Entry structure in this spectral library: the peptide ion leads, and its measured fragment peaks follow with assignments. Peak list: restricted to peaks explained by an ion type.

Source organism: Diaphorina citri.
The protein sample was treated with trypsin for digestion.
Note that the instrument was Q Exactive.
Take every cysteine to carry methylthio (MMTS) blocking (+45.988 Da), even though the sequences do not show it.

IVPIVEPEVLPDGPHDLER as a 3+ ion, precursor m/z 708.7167
[
175.12;22 [y1]
185.16;60 [a2]
213.16;27 [b2]
310.21;55 [b3]
326.17;100 [VEP internal]
335.17;7 [y5^2]
342.20;8 [IVE internal]
412.21;22 [y7^2]
417.24;25 [y3]
439.26;81 [PIVE internal]
455.21;8 [VEPE internal]
518.25;26 [y9^2]
532.27;10 [y4]
737.36;12 [y13^2]
823.40;68 [y7]
938.43;8 [y8]
1035.48;83 [y9]
1148.56;10 [y10]
]
Match confidence: very strong

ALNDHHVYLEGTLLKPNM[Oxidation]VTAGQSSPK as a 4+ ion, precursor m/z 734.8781
[
215.14;12 [TL internal]
226.15;11 [y2-H2O]
242.19;25 [LK internal]
243.13;14 [LE internal]
244.16;48 [y2]
275.12;12 [HH internal]
331.20;16 [y3]
359.14;12 [PNM[Oxidation] internal]
385.24;14 [GTLL internal]
394.20;36 [b7^2]
418.23;21 [y4]
475.73;100 [b8^2]
532.27;49 [b9^2]
551.26;25 [b5]
596.79;39 [b10^2]
603.31;17 [y6]
616.80;26 [y12^2]
660.32;26 [a6]
666.82;17 [b12-H2O^2]
667.33;21 [b12-H2O^2 M+1]
674.35;41 [y7]
680.85;31 [y13^2]
688.32;71 [b6]
737.38;12 [y14^2]
775.39;68 [y8]
787.38;79 [b7]
844.44;16 [y16^2]
864.46;14 [y17-NH3^2]
872.97;40 [y17^2]
937.48;34 [y18^2]
950.45;52 [b8]
1063.54;16 [b9]
1168.60;49 [y12-CH4SO]
1232.60;86 [y12]
]
Match confidence: very strong

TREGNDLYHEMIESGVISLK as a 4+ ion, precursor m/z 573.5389
[
173.13;9 [IS-CO internal]
201.12;7 [IS internal]
241.13;2 [b2-NH3]
244.13;7 [SGV internal]
249.10;4 [HE-H2O internal]
260.20;10 [y2]
267.11;4 [HE internal]
347.23;28 [y3]
430.17;5 [YHE internal]
442.30;5 [y4-H2O]
460.31;39 [y4]
543.75;26 [b9^2]
559.25;5 [b14^3]
559.38;8 [y5]
599.76;4 [b10-NH3^2]
608.27;100 [b10^2]
616.40;12 [y6]
673.29;17 [b6]
673.79;39 [b11^2]
674.29;46 [b11^2 M+1]
703.44;29 [y7]
730.33;13 [b12^2]
786.37;8 [b7]
794.86;6 [b13^2]
814.46;5 [y8-H2O]
832.47;4 [y8]
858.37;4 [b15-NH3^2]
921.44;5 [a8]
949.44;27 [b8]
]
Match confidence: very strong

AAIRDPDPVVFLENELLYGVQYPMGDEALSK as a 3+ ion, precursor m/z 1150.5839
[
244.09;9 [EN internal]
261.16;6 [FL internal]
285.16;4 [GVQ internal]
347.23;7 [y3]
357.17;11 [LEN internal]
373.13;6 [ENE internal]
401.15;10 [PMGD internal]
418.72;5 [b8^2]
486.22;12 [LENE internal]
517.79;10 [b10^2]
527.29;8 [b5]
530.20;7 [PMGDE internal]
547.30;5 [y5]
591.31;8 [b11^2]
601.23;9 [PMGDEA internal]
647.85;8 [b12^2]
712.39;16 [b13^2]
719.35;7 [y7]
739.37;36 [b7]
833.92;50 [b15^2]
890.47;16 [b16^2]
935.50;18 [b9]
947.01;9 [b17^2]
947.45;100 [y9]
1034.56;39 [b10]
1092.51;7 [y10-H2O]
1110.51;49 [y10]
1181.62;21 [b11]
1221.54;26 [y11-NH3]
1238.57;20 [y11]
1294.71;17 [b12]
1337.64;14 [y12]
1394.67;52 [y13]
1423.77;10 [b13]
1557.73;26 [y14]
1666.86;10 [b15]
1670.81;16 [y15]
]
Match confidence: very strong